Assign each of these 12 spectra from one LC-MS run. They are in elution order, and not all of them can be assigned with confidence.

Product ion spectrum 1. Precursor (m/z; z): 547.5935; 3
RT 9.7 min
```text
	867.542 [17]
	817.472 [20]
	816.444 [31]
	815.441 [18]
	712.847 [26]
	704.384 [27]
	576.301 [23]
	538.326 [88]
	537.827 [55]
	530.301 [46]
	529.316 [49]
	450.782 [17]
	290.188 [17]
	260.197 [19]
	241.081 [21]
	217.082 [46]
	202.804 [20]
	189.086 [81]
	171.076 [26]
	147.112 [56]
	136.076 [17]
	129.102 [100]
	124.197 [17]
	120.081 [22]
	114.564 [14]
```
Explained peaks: 147.112: y(1) | 576.301: y(5) | 704.384: y(6) | 817.472: y(7) | 712.847: y(12)²⁺ | 217.082: b(2) | 129.102: y(1)-H2O | 189.086: a(2) | 136.076: imm(Y)
Matches: {"SEEEDAYIKGKEDK": 0.90}
Calculated mass: 1639.7577 Da
Backbone bonds with an ion: 5 of 13
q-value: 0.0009
Taxon: Aspergillus brasiliensis

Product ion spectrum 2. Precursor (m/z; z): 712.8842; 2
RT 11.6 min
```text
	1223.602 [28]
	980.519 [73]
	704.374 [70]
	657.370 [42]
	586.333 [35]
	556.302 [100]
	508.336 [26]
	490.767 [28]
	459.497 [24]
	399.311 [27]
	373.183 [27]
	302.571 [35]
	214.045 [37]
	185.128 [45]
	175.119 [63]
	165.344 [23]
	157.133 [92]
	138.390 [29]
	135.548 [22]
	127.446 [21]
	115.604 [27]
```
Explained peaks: 175.119: y(1) | 586.333: y(5) | 657.370: y(6) | 556.302: y(10)²⁺ | 185.128: b(2) | 373.183: y(3)-NH3 | 980.519: y(9)-NH3 | 490.767: y(9)-NH3²⁺ | 1223.602: y(11)-NH3 | 157.133: a(2) | 704.374: precursor-NH3²⁺
Matches: {"AIENPSRAPVQSR": 0.90}
Calculated mass: 1423.7532 Da
Backbone bonds with an ion: 5 of 12
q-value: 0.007
Taxon: Aspergillus brasiliensis

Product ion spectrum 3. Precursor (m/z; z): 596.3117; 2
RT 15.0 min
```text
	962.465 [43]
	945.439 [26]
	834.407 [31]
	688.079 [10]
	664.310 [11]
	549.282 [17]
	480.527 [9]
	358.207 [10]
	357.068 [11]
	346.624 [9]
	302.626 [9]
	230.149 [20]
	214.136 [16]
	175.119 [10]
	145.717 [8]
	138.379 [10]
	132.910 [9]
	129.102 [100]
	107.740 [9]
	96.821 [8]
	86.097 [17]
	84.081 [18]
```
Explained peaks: 175.119: y(1) | 549.282: y(4) | 664.310: y(5) | 834.407: y(7) | 962.465: y(8) | 230.149: b(2) | 358.207: b(3) | 945.439: y(8)-NH3 | 84.081: imm(K-NH3) | 86.097: imm(L/I)
Matches: {"TKQGLDTLC(cam)R": 0.99}
Calculated mass: 1190.6078 Da
Backbone bonds with an ion: 5 of 9
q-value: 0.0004
Taxon: Aspergillus brasiliensis

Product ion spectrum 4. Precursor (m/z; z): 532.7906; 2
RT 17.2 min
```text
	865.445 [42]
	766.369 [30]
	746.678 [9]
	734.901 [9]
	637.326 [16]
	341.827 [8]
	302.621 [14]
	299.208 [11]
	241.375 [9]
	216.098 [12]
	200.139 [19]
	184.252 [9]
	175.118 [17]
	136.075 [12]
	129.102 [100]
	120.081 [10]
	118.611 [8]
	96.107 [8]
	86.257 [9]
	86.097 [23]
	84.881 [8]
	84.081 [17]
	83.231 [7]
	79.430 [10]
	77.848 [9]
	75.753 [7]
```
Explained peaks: 175.118: y(1) | 637.326: y(5) | 766.369: y(6) | 865.445: y(7) | 200.139: b(2) | 299.208: b(3) | 84.081: imm(K-NH3) | 120.081: imm(F)
Matches: {"AKVEEFVSR": 0.99}
Calculated mass: 1063.5662 Da
Backbone bonds with an ion: 4 of 8
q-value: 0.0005
Taxon: Aspergillus brasiliensis

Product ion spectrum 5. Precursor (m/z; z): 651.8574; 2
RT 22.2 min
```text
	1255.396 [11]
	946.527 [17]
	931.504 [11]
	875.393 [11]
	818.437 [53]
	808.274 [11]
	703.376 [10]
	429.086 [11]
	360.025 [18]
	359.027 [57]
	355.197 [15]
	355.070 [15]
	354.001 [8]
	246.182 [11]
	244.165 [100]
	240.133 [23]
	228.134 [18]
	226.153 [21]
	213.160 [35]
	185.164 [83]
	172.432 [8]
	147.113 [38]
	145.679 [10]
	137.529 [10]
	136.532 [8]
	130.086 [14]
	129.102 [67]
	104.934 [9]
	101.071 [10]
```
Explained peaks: 147.113: y(1) | 244.165: y(2) | 818.437: y(7) | 946.527: y(8) | 228.134: b(3) | 129.102: y(1)-H2O | 130.086: y(1)-NH3 | 226.153: y(2)-H2O | 355.197: y(3)-NH3 | 101.071: a(2)
Matches: {"AGVEKGEFLQPK": 0.99}
Calculated mass: 1301.6980 Da
Backbone bonds with an ion: 5 of 11
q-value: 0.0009
Taxon: Aspergillus brasiliensis

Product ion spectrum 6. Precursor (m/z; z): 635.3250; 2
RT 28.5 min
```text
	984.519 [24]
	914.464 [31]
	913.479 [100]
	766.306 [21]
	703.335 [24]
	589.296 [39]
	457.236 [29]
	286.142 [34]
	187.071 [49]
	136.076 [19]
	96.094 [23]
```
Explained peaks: 589.296: y(5) | 703.335: y(6) | 913.479: y(8) | 457.236: y(8)²⁺ | 984.519: y(9) | 187.071: b(2) | 286.142: b(3)
Matches: {"GEVAPLNPTESR": 0.90}
Calculated mass: 1268.6361 Da
Backbone bonds with an ion: 5 of 11
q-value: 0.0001
Taxon: Aspergillus brasiliensis

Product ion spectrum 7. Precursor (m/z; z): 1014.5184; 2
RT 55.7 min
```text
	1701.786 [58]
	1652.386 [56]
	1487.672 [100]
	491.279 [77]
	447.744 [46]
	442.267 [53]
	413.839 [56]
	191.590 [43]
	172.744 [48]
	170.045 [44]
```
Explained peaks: 491.279: y(5) | 1487.672: y(14) | 1701.786: y(16) | 442.267: b(4)
Matches: {"KVVDVGNFAYTDLDGSVTK": 0.60}

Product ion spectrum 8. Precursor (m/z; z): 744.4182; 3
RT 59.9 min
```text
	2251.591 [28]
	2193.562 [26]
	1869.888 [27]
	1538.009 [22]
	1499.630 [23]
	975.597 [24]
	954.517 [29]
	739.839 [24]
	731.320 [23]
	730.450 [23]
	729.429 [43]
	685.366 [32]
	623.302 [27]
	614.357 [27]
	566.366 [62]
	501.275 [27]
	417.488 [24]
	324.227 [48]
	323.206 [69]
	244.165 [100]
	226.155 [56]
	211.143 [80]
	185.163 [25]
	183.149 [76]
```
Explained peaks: 244.165: y(2) | 566.366: y(5) | 729.429: y(6) | 954.517: y(17)²⁺ | 211.143: b(2) | 324.227: b(3) | 226.155: y(2)-H2O | 183.149: a(2) | 323.206: internal PPK
Matches: {"LPILDQSGLDTVHIYPPKPK": 0.90}
Calculated mass: 2230.2362 Da
Backbone bonds with an ion: 5 of 19
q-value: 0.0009
Taxon: Aspergillus brasiliensis

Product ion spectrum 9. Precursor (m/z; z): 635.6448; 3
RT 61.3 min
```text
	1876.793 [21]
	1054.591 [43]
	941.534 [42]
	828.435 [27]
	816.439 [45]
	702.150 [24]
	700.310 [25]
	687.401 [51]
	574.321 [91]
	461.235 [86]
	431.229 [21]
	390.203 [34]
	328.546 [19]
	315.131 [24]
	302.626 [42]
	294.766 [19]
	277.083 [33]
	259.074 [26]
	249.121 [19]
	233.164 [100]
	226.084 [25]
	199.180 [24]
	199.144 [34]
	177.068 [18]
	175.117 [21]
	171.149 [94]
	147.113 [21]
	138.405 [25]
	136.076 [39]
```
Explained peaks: 147.113: y(1) | 390.203: y(3) | 461.235: y(4) | 574.321: y(5) | 687.401: y(6) | 816.439: y(7) | 199.144: b(2) | 700.310: b(6) | 171.149: a(2) | 259.074: internal EM(ox)-H2O | 277.083: internal EM(ox) | 315.131: internal ANE
Matches: {"VVEENELEM(ox)EIIANEK": 0.99}
Calculated mass: 1903.9085 Da
Backbone bonds with an ion: 8 of 15
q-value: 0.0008
Taxon: Aspergillus brasiliensis

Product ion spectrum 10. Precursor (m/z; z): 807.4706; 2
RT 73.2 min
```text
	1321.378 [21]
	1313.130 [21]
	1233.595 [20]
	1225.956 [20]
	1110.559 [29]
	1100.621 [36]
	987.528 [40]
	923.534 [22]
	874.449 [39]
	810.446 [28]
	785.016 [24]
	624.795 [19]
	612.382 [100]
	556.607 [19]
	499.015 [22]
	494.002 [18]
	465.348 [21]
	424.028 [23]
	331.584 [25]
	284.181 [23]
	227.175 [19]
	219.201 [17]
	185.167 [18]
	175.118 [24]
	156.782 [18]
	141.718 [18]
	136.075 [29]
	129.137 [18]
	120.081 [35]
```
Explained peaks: 175.118: y(1) | 612.382: y(5) | 874.449: y(7) | 987.528: y(8) | 1100.621: y(9) | 227.175: b(2) | 810.446: y(7)-CH4SO | 923.534: y(8)-CH4SO
Matches: {"LLTSVILM(ox)DPVIQR": 0.90}
Calculated mass: 1612.9222 Da
Backbone bonds with an ion: 6 of 13
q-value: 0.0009
Taxon: Aspergillus brasiliensis

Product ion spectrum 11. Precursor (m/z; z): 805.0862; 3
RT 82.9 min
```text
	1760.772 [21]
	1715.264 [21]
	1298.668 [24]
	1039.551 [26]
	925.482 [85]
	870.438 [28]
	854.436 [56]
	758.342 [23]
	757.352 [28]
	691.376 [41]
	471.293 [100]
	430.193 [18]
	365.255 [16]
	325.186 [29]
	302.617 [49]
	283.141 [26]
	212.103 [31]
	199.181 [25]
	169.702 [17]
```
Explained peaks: 471.293: y(4) | 691.376: y(6) | 854.436: y(7) | 925.482: y(8) | 1298.668: y(11) | 430.193: b(4) | 283.141: b(3)-H2O | 757.352: b(7)-H2O | 758.342: b(7)-NH3 | 870.438: b(8)-H2O | 212.103: internal NP | 325.186: internal INP
Matches: {"ATQEMLTIINPYIAYGYPNLK": 0.90}
Calculated mass: 2412.2399 Da
Backbone bonds with an ion: 6 of 20
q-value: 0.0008
Taxon: Aspergillus brasiliensis

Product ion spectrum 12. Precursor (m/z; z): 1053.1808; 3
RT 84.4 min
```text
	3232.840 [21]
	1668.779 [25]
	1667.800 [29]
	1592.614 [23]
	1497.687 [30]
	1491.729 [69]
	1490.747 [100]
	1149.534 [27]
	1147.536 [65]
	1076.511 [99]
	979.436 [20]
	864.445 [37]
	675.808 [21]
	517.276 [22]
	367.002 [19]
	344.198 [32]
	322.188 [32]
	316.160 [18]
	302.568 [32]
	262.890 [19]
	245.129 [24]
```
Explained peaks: 322.188: y(2) | 864.445: y(6) | 1076.511: y(8) | 1147.536: y(9) | 1490.747: y(12) | 1149.534: b(11) | 675.808: b(14)²⁺ | 1497.687: b(15) | 1667.800: b(17) | 245.129: internal PF | 344.198: internal PFV
Matches: {"GIDC(cam)PIHVDAASGGFVAPFVAPDLQWDFR": 0.90}
Calculated mass: 3156.5127 Da
Backbone bonds with an ion: 8 of 28
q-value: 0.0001
Taxon: Aspergillus brasiliensis

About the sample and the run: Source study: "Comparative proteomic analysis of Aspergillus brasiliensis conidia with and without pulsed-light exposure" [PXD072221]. This sample is of Aspergillus brasiliensis CBS 101740 origin. Shotgun proteomics compared Aspergillus brasiliensis conidia exposed to a high-fluence pulsed-light treatment (xenon lamp) with untreated conidia, to assess molecular alterations such as oxidative damage. Four biological replicates per condition, label-free. Cleaved with trypsin. MS instrument: Q Exactive HF.